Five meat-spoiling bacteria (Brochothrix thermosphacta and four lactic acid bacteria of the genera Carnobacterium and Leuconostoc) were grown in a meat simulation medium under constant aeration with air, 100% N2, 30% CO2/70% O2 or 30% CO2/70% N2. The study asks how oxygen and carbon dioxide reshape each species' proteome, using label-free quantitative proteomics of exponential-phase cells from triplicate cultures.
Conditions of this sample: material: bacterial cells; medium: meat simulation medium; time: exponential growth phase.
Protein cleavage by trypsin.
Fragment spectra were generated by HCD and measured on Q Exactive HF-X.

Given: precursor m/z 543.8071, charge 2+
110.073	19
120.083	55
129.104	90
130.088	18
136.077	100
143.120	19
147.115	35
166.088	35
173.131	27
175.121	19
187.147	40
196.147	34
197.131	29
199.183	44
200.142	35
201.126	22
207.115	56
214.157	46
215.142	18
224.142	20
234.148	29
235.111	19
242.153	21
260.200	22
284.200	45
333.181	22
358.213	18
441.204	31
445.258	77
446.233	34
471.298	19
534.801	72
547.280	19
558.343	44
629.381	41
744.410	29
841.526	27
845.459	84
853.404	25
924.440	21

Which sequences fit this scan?
QLTDAIGVNR (prob. 99%)

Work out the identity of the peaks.
845.459 y8
445.258 y4
534.801 precursor-H2O^2+
214.157 a2
558.343 y5
629.381 y6
441.204 b4-NH3
744.410 y7
242.153 b2
224.142 b2-H2O
175.121 y1

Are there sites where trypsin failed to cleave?
None.

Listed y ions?
y1, y4, y5, y6, y7 and y8.